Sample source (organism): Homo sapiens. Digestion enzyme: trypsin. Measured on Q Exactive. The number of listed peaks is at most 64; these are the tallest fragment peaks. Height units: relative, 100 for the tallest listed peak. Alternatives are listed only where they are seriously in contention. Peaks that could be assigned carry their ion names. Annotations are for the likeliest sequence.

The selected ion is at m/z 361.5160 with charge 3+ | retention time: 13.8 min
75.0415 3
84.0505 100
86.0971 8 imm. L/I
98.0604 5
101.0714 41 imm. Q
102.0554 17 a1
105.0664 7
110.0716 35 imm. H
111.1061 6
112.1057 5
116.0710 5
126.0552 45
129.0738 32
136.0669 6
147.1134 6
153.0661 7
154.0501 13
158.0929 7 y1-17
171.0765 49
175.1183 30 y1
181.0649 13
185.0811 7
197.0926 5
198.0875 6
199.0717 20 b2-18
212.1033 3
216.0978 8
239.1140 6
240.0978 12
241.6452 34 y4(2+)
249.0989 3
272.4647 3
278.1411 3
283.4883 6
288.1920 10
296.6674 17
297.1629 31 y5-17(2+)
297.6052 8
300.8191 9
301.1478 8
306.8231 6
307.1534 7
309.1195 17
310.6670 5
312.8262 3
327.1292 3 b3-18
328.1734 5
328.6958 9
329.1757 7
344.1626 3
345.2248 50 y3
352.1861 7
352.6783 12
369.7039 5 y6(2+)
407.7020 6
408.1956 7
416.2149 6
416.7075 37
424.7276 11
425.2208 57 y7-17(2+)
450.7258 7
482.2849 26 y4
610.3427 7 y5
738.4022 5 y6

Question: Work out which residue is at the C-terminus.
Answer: Arginine [R].

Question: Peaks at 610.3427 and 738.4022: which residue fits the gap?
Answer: The match is glutamine (Q): gap 128.0595, residue mass 128.0586.

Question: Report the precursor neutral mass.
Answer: First m/z − 1.00728, then × 3: 1081.526 Da.

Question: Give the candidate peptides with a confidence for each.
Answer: ESQQQHGLR
Probability: 99%
Runners-up: nothing close

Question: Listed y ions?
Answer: y1, y3, y4, y5 and y6.